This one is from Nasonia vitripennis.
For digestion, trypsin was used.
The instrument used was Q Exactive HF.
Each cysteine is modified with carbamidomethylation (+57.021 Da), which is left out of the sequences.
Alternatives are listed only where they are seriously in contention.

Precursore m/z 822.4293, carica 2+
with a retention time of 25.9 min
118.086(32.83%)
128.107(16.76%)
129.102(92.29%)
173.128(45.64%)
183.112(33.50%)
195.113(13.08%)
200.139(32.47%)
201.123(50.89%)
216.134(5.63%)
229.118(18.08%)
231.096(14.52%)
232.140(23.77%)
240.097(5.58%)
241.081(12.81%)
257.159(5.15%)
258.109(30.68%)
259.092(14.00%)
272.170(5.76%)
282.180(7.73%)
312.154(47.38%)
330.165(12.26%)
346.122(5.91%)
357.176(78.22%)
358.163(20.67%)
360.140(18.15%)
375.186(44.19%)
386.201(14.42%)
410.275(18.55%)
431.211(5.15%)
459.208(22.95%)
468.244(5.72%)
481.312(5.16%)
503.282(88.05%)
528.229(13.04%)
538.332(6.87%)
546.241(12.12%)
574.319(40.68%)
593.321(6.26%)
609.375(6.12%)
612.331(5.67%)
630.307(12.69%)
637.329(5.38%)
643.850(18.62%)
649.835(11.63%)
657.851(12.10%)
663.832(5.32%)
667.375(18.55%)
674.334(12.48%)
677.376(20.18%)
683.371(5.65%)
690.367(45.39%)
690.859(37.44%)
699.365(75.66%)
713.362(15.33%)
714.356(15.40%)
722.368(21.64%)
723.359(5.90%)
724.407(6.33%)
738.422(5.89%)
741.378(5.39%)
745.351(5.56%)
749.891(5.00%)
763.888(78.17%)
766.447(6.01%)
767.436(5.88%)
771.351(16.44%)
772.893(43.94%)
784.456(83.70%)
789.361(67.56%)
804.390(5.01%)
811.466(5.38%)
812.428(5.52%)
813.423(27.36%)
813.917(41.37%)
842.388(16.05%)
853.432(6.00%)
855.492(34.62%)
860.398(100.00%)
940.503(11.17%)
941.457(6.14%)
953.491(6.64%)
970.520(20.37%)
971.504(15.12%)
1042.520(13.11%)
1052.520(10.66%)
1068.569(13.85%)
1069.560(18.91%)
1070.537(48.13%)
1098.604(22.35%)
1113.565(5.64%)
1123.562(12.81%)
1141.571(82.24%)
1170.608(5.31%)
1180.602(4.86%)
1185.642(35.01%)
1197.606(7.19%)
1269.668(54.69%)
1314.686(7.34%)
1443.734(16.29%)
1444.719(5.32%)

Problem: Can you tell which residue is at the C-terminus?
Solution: V, valine.

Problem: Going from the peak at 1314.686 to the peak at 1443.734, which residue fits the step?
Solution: The gap amounts to 129.048; the matching residue is glutamate (E) at residue mass 129.043.

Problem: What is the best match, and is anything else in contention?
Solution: VTEESKDAPLAKQEV, probability 99%

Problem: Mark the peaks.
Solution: 118.086 y1, 173.128 a2, 183.112 b2-H2O, 200.139 int AK, 201.123 b2, 216.134 int SK, 229.118 y2-H2O, 231.096 int TE, 240.097 int QE-H2O, 241.081 int EE-H2O, 257.159 int KQ, 258.109 int QE, 259.092 int EE, 282.180 int APL, 312.154 b3-H2O, 330.165 b3, 346.122 int EES, 357.176 y3-H2O, 358.163 y3-NH3, 360.140 int TEE, 375.186 y3, 386.201 int KQE, 410.275 int PLAK, 431.211 a4, 459.208 b4, 503.282 y4, 528.229 b5-H2O, 538.332 int PLAKQ, 546.241 b5, 574.319 y5, 593.321 y11^2, 657.851 y12^2, 667.375 int PLAKQE, 674.334 b6, 690.367 b13-H2O^2, 690.859 b13-NH3^2, 699.365 b13^2, 713.362 y13-H2O^2, 722.368 y13^2, 763.888 b14^2, 766.447 y7-H2O, 767.436 y7-NH3, 771.351 b7-H2O, 772.893 y14^2, 784.456 y7, 789.361 b7, 813.423 p-H2O^2, 813.917 p-NH3^2, 842.388 b8-H2O, 855.492 y8, 860.398 b8, 953.491 y9-NH3, 970.520 y9, 1052.520 b10-H2O, 1070.537 b10, 1098.604 y10, 1123.562 b11-H2O, 1141.571 b11, 1185.642 y11, 1269.668 b12, 1314.686 y12, 1443.734 y13

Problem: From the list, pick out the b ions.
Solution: b2, b3, b4, b5, b6, b7, b8, b10, b11, b12, b13 and b14.

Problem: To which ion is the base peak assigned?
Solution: m/z 860.398 is due to b8, that is, the first 8 residues (VTEESKDA), charge 1+.

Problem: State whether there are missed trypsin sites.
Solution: The chain stayed uncut after K6 and K12, which makes 2.